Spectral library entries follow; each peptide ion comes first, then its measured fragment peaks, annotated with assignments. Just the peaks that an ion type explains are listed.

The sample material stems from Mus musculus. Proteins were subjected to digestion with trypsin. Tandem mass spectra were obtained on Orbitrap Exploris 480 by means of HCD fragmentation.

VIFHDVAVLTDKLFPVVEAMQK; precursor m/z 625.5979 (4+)
994.572/0.163 b(9)
901.479/0.305 y(8)
881.487/0.481 b(8)
799.948/0.202 b(14)^2+
782.419/0.567 b(7)
726.412/0.244 b(13)^2+
711.381/0.268 b(6)
705.358/0.579 y(6)
612.312/0.282 b(5)
606.290/0.518 y(5)
477.249/0.397 y(4)
406.215/0.187 y(3)
400.160/0.126 int(FHD)
300.154/0.186 int(VEA)
285.132/0.129 int(FH)
275.171/0.179 y(2)
260.107/0.124 int(MQ)
258.143/0.233 y(2)-NH3
229.117/0.147 int(VE)
215.139/0.254 int(LT)
213.160/0.235 b(2)
201.123/0.185 int(VE-CO)
197.128/0.311 int(PV)
185.165/0.499 a(2)
169.134/0.252 int(PV-CO)
147.113/0.327 y(1)
130.086/0.139 y(1)-NH3
129.102/0.554 y(1)-H2O
120.081/1.000 imm(F)
110.071/0.265 imm(H)
Reliability: firm

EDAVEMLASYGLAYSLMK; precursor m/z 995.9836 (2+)
1576.771/0.208 y(14)
1447.731/0.232 y(13)
1316.683/0.352 y(12)
1203.607/0.834 y(11)
1132.569/0.634 y(10)
1045.542/0.337 y(9)
882.474/0.591 y(8)
825.456/0.145 y(7)
788.356/0.102 b(7)
712.370/0.392 y(6)
641.333/0.480 y(5)
526.208/0.264 b(5)-H2O
478.270/0.538 y(4)
415.181/0.390 b(4)
397.171/0.369 b(4)-H2O
391.240/0.140 y(3)
360.158/0.111 int(VEM)
316.113/1.000 b(3)
300.153/0.132 int(AVE)
298.102/0.329 b(3)-H2O
286.139/0.145 int(DAV)
278.153/0.270 y(2)
261.091/0.161 int(EM)
245.077/0.471 b(2)
242.150/0.096 int(GLA)
229.118/0.232 int(VE)
227.067/0.097 b(2)-H2O
201.123/0.136 int(SL)
171.113/0.160 int(AV)
147.113/0.227 y(1)
143.118/0.129 int(AV-CO)
136.076/0.339 imm(Y)
130.086/0.117 y(1)-NH3
129.102/0.254 y(1)-H2O
Reliability: good

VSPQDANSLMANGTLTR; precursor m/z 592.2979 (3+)
863.440/0.875 y(8)
846.421/0.275 y(8)-NH3
781.350/0.142 b(8)-H2O
732.399/1.000 y(7)
715.378/0.333 y(7)-NH3
661.366/0.698 y(6)
644.337/0.177 y(6)-NH3
613.256/0.364 int(PQDANS)
598.286/0.278 b(6)
580.273/0.162 b(6)-H2O
547.320/0.512 y(5)
526.222/0.237 int(PQDAN)
428.177/0.148 int(SPQD)
412.183/0.187 int(PQDA)
389.251/0.166 y(3)
341.144/0.310 int(PQD)
276.166/0.156 y(2)
187.108/0.253 b(2)
175.119/0.342 y(1)
159.113/0.246 a(2)
Reliability: firm

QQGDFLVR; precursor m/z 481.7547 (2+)
834.447/0.133 y(7)
817.417/0.132 y(7)-NH3
706.387/1.000 y(6)
649.369/0.148 y(5)
534.339/0.764 y(4)
472.750/0.673 prec-H2O^2+
412.145/0.154 b(4)-NH3
411.162/0.123 b(4)-H2O
387.270/0.324 y(3)
320.124/0.105 int(GDF)
274.187/0.413 y(2)
257.161/0.115 y(2)-NH3
240.097/0.345 b(2)-NH3
239.114/0.184 b(2)-H2O
175.119/0.851 y(1)
120.081/0.530 imm(F)
Reliability: firm

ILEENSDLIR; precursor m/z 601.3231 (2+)
1088.558/0.308 y(9)
975.473/1.000 y(8)
957.463/0.160 y(8)-H2O
846.430/0.439 y(7)
829.408/0.053 y(7)-NH3
828.421/0.068 y(7)-H2O
717.388/0.283 y(6)
700.365/0.038 y(6)-NH3
603.347/0.135 y(5)
516.313/0.077 y(4)
401.286/0.190 y(3)
288.203/0.059 y(2)
259.092/0.028 int(EE)
243.133/0.094 int(LE)
241.082/0.031 int(EE-H2O)
227.175/0.230 b(2)
215.139/0.123 int(LE-CO)
202.082/0.070 int(NS)
199.180/0.601 a(2)
175.119/0.250 y(1)
158.092/0.046 y(1)-NH3
Reliability: firm

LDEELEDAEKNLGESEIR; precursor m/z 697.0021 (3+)
1489.720/0.163 y(13)
1360.680/0.187 y(12)
1245.635/0.197 y(11)
1174.597/0.245 y(10)
1045.566/0.373 y(9)
988.464/0.236 y(17)^2+
930.945/0.194 y(16)^2+
917.470/0.727 y(8)
866.428/0.195 y(15)^2+
857.415/0.126 y(15)-H2O^2+
803.426/0.489 y(7)
801.901/0.270 y(14)^2+
745.361/0.229 y(13)^2+
736.849/0.125 y(13)-NH3^2+
736.355/0.118 y(13)-H2O^2+
690.341/1.000 y(6)
680.839/0.205 y(12)^2+
633.326/0.170 y(5)
523.285/0.143 y(9)^2+
504.279/0.281 y(4)
487.200/0.191 b(4)
374.119/0.380 int(DEE)
358.161/0.309 b(3)
316.111/0.125 int(EDA)
288.203/0.319 y(2)
259.091/0.242 int(EE)
245.077/0.336 int(DE)
243.134/0.161 int(EL)
241.082/0.126 int(EE-H2O)
231.096/0.121 int(EE-CO)
229.118/0.612 b(2)
217.081/0.161 int(ES)
215.139/0.211 int(EL-CO)
201.123/0.510 a(2)
175.119/0.530 y(1)
Reliability: firm